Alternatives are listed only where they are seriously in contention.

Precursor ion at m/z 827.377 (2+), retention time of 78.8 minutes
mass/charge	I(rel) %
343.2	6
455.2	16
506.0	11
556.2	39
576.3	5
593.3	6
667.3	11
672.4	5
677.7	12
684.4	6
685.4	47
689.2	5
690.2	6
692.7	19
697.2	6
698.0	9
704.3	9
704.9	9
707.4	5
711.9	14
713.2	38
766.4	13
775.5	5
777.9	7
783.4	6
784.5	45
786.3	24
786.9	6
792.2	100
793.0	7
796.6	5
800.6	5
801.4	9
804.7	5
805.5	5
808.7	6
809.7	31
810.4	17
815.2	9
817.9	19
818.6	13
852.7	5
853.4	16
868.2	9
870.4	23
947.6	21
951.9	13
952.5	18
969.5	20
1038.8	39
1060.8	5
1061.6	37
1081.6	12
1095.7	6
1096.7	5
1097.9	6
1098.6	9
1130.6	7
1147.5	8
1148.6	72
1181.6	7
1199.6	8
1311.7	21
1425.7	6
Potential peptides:
  DLNYSNYVETGNEK(+8.01) [high, 99%]
Mods: a heavy SILAC label on K14
Formula: C64[13C]6H104N16[15N]2O28
Backbone bonds with an ion: 9 of 13
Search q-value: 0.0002
Organism: Staphylococcus aureus
Order taken from the database: D1-L2, G11-K14
Interpreted peaks:
343.2 b3
455.2 y4
556.2 y5
576.3 b5-17
593.3 b5
667.3 y6-18
685.4 y6
690.2 b6-17
707.4 b6
713.2 y12^2
766.4 y7-18
784.5 y7
818.6 precursor-18^2
853.4 b7-17
870.4 b7
947.6 y8
952.5 b8-17
969.5 b8
1061.6 y9
1081.6 b9-17
1098.6 b9
1130.6 y10-18
1148.6 y10
1181.6 b10-18
1199.6 b10
1311.7 y11
1425.7 y12

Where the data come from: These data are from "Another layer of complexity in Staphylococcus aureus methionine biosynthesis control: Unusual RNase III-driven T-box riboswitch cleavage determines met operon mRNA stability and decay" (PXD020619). The sample under study is from Staphylococcus aureus subsp. aureus str. Newman. Digest: trypsin. Tandem mass spectra were obtained by CID. Low-resolution MS/MS; allow 0.5 m/z on fragment masses.